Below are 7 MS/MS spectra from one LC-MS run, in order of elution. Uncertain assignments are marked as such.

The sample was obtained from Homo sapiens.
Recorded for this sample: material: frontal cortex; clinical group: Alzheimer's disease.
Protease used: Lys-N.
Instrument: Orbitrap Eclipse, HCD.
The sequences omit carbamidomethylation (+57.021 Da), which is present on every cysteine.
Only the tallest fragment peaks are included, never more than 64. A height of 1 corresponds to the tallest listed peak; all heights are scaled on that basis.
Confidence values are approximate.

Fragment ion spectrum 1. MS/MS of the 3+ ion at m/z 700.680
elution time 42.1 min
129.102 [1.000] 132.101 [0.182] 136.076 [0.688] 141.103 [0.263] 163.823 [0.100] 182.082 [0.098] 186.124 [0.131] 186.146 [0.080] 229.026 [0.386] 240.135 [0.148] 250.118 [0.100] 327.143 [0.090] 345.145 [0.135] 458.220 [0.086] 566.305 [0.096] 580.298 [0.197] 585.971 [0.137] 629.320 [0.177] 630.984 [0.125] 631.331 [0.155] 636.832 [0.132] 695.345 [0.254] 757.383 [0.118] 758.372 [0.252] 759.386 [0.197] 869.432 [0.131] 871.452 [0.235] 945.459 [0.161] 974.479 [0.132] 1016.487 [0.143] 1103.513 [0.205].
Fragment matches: 182.082 = y1 +Y, 345.145 = y2 +Y, 186.124 = b2 +KG, 629.320 = b6, 758.372 = b7 +E, 871.452 = b8 +L, 757.383 = b14²⁺, 141.103 = b3-H2O²⁺, 869.432 = b16-H2O²⁺, 136.076 = immonium Y
What it could be:
1. KGLNTDELGQKEEAKNYY | 0.90

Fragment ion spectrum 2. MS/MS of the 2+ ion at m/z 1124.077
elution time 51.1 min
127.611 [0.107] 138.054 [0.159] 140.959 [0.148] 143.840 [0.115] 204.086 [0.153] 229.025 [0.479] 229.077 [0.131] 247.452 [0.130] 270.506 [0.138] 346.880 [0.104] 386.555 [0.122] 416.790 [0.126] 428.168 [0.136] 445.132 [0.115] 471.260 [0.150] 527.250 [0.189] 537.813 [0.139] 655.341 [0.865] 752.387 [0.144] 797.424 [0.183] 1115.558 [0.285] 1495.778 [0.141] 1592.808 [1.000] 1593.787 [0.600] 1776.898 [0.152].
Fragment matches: 471.260 = y4, 1495.778 = y16, 1592.808 = y17 +P, 655.341 = b6, 752.387 = b7 +P, 1776.898 = b19, 1115.558 = prec-NH3²⁺
What it could be:
1. KPSQDVPPPATAAAGGPPHPQLN | 0.60
2. none of these | 0.40

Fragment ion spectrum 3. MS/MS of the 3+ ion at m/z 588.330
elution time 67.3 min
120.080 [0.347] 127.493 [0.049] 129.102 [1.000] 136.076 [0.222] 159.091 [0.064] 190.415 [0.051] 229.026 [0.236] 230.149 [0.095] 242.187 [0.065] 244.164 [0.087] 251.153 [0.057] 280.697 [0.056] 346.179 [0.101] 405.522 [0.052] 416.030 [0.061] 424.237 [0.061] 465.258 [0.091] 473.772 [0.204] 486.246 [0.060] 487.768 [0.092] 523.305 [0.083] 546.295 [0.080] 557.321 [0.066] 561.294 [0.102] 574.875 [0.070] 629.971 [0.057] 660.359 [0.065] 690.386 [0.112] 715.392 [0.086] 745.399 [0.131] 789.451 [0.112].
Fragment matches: 244.164 = y2 +KP, 690.386 = y6, 789.451 = y7 +V, 242.187 = b2 +KI, 487.768 = b8²⁺, 660.359 = b11²⁺ +VVM[Oxidation], 346.179 = int VVM[Oxidation], 120.080 = immonium F
What it could be:
1. KIDEKNFVVVM[Oxidation]VTKP | 0.90

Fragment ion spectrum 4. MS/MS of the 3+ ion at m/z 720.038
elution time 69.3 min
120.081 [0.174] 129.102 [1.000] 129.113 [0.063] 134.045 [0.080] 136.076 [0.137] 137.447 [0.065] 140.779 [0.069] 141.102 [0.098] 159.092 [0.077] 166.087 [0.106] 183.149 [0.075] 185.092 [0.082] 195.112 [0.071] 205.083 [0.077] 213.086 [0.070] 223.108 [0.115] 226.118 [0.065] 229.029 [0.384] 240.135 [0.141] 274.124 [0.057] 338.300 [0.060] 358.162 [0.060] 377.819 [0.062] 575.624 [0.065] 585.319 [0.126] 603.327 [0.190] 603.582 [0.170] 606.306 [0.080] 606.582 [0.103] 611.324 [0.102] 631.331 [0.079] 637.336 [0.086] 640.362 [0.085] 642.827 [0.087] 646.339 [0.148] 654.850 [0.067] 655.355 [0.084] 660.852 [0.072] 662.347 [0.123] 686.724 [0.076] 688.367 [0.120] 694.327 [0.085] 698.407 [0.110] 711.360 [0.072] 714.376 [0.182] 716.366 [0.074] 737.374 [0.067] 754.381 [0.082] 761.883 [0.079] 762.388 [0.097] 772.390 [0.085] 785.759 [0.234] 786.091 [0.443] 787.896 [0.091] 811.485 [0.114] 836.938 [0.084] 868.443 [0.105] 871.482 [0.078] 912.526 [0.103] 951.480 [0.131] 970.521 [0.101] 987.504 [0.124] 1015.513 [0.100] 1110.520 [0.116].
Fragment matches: 166.087 = y1 +F, 223.108 = y2 +G, 836.938 = y16²⁺, 1015.513 = y19²⁺ +EEV, 585.319 = b5, 698.407 = b6 +L, 811.485 = b7 +L, 912.526 = b8 +T, 611.324 = b11²⁺ +HGD, 654.850 = b12²⁺ +S, 761.883 = b14²⁺ +VD, 240.135 = b2-H2O, 185.092 = b3-H2O²⁺, 646.339 = b12-NH3²⁺, 714.376 = prec-NH3³⁺, 358.162 = int EEV, 120.081 = immonium F, 655.355 = b12²⁺ 13C, 762.388 = b14²⁺ 13C
What it could be:
1. KEEVVLLTHGDSVDKVADGF | 0.99

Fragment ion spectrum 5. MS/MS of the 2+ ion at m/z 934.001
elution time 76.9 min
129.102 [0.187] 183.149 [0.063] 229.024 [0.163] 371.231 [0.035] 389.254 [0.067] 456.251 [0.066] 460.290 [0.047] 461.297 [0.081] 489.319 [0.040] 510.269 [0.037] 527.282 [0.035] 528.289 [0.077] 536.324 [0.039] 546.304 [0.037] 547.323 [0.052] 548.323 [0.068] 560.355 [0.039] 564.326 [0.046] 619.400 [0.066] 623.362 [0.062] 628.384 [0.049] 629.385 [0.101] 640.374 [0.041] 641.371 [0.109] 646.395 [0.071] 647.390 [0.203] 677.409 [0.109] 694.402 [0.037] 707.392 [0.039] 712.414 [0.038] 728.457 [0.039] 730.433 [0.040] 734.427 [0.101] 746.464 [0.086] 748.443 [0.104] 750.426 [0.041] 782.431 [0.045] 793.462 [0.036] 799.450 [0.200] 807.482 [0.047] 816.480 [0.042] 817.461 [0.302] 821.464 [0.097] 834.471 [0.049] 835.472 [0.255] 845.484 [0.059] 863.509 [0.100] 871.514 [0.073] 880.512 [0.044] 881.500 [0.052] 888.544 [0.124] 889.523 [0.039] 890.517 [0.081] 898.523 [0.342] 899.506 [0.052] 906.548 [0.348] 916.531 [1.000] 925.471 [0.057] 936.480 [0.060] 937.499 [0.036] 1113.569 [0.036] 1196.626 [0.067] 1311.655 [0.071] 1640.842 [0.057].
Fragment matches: 936.480 = y8, 1196.626 = y10 +FL, 1311.655 = y11 +D, 925.471 = prec-NH3²⁺
What it could be:
1. KVTQVDFLPREVVSYS | 0.60
2. none of these | 0.40

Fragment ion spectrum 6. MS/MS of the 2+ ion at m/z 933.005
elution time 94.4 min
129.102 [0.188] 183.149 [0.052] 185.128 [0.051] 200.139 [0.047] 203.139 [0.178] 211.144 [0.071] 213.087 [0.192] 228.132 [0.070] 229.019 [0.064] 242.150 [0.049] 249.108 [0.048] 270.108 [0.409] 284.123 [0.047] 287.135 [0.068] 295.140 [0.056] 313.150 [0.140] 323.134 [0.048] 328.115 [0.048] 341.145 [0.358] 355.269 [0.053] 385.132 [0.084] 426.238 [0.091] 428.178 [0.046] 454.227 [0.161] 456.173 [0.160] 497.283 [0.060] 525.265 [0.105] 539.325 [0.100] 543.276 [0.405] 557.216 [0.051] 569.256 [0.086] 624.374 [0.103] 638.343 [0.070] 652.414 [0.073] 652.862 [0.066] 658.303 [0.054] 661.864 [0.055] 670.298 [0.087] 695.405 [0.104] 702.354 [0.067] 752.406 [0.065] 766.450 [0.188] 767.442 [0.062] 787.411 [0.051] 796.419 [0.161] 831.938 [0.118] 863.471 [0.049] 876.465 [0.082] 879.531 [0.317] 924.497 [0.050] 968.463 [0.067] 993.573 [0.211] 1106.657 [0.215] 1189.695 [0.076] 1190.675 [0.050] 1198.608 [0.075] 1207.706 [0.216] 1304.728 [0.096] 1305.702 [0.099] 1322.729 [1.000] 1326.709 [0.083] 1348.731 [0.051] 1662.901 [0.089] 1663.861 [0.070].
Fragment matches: 203.139 = y2 +LA, 543.276 = y6, 658.303 = y7 +D, 355.269 = b3 +KLL, 624.374 = b6 +GPD, 695.405 = b7 +A, 766.450 = b8 +A, 879.531 = b9 +I, 993.573 = b10 +N, 497.283 = b10²⁺, 1106.657 = b11 +L, 1207.706 = b12 +T, 1322.729 = b13 +D, 661.864 = b13²⁺, 796.419 = b16²⁺ +PDG, 831.938 = b17²⁺ +A, 185.128 = y2-H2O, 525.265 = y6-H2O, 968.463 = y10-H2O, 1189.695 = b12-H2O, 1190.675 = b12-NH3, 1304.728 = b13-H2O, 1305.702 = b13-NH3, 652.862 = b13-H2O²⁺, 787.411 = b16-H2O²⁺, 924.497 = prec-NH3²⁺, 200.139 = int IN-CO, 213.087 = int PD, 228.132 = int IN, 242.150 = int GAL, 270.108 = int GPD, 284.123 = int PDA, 328.115 = int DPD, 341.145 = int GPDA, 454.227 = int PDGAL
What it could be:
1. KLLGPDAAINLTDPDGALA | 0.99

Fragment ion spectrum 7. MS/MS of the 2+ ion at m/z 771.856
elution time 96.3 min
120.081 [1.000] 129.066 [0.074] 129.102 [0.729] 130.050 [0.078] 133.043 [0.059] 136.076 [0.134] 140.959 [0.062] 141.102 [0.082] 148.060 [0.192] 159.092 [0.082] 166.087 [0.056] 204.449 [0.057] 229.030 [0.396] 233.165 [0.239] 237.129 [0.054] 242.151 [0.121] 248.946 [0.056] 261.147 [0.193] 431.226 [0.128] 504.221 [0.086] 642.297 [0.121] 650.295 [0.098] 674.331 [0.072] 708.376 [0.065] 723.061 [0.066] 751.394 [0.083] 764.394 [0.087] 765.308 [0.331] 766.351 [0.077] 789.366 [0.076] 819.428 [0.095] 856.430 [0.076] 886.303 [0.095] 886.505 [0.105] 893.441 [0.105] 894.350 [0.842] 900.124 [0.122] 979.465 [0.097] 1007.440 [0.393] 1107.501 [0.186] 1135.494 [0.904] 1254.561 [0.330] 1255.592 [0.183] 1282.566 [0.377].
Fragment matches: 148.060 = y1 +E, 261.147 = y2 +L, 893.441 = y7, 130.050 = b1 +[Acetyl]-S, 650.295 = b5, 765.308 = b6 +D, 894.350 = b7 +E, 1007.440 = b8 +L, 504.221 = b8²⁺, 1135.494 = b9 +Q, 1282.566 = b10 +F, 1107.501 = a9, 242.151 = int LQ, 120.081 = immonium F, 136.076 = immonium Y
What it could be:
1. [Acetyl]-SRSYNDELQFLE | 0.99